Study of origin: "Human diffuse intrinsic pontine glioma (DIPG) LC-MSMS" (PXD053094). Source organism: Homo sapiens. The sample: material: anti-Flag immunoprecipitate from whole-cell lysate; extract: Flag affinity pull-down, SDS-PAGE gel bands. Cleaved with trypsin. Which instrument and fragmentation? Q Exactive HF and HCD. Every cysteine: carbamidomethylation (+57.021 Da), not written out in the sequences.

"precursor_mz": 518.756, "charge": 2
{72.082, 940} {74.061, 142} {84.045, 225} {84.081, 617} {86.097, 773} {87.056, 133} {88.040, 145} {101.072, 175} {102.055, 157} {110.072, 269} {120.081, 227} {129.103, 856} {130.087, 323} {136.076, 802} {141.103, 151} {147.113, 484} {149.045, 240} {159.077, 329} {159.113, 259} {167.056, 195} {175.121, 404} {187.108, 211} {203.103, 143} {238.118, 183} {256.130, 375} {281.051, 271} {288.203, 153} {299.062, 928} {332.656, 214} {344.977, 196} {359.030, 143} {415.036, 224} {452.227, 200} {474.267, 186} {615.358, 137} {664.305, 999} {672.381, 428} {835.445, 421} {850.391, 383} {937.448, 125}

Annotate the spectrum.
175.121 -> y1, 452.227 -> y3, 664.305 -> y5, 332.656 -> y5++, 850.391 -> y7, 937.448 -> y8, 187.108 -> b2, 256.130 -> b3-H2O, 159.113 -> a2, 72.082 -> immonium V, 87.056 -> immonium N, 88.040 -> immonium D, 136.076 -> immonium Y

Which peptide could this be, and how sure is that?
{"VSSVPDNYR": "98%"}

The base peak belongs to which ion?
That peak, m/z 664.305, is y5: the last 5 residues (PDNYR), charge 1+.

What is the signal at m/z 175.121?
m/z 175.121, ion y1, the last residue (R), charge 1+.

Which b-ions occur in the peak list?
b2.

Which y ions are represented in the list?
y1, y3, y5, y7 and y8.